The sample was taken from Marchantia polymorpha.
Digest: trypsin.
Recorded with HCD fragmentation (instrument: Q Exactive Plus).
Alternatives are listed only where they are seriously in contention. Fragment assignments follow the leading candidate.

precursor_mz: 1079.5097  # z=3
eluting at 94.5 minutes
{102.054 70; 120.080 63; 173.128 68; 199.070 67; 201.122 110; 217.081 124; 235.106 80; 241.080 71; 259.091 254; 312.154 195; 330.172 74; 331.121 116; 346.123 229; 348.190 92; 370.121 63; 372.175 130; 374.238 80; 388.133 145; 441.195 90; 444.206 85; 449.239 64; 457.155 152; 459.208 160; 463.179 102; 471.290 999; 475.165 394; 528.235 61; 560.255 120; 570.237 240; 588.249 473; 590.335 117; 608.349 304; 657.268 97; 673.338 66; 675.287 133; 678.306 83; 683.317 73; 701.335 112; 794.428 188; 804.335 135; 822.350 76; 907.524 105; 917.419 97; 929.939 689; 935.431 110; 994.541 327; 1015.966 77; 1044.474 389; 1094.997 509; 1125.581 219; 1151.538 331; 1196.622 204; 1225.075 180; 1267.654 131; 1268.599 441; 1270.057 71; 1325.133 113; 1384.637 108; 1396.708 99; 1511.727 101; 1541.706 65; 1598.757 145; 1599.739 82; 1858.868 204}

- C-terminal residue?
  K (lysine).

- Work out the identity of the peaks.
  374.238 y3 +NLK, 471.290 y4 +P, 608.349 y5 +H, 794.428 y6 +W, 994.541 y8 +SL, 1125.581 y9 +M, 1196.622 y10 +A, 1267.654 y11 +A, 1396.708 y12 +E, 1511.727 y13 +D, 1598.757 y14 +S, 1858.868 y16 +PY, 929.939 y16 2+, 1015.966 y18 2+ +GD, 1044.474 y19 2+ +G, 1094.997 y20 2+ +T, 1151.538 y21 2+ +L, 1225.075 y22 2+ +F, 1268.599 y23 2+ +S, 1325.133 y24 2+ +I, 201.122 b2 +IS, 459.208 b4 +EE, 588.249 b5 +E, 701.335 b6 +I, 935.431 b8 +SF, 312.154 b3-H2O, 441.195 b4-H2O, 570.237 b5-H2O, 683.317 b6-H2O, 917.419 b8-H2O, 173.128 a2, 560.255 a5, 673.338 a6, 199.070 int(SE-H2O), 217.081 int(SE), 235.106 int(SF), 241.080 int(EE-H2O), 259.091 int(EE), 331.121 int(TGGD), 346.123 int(SEE), 348.190 int(ISF), 370.121 int(EEE-H2O), 372.175 int(EEI), 388.133 int(EEE), 449.239 int(SFLT), 463.179 int(DPYS), 475.165 int(SEEE), 102.054 imm. E, 120.080 imm. F

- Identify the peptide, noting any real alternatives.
  - ISEEEISFLTGGDPYSDEAAMSLWHPNLK (0.99)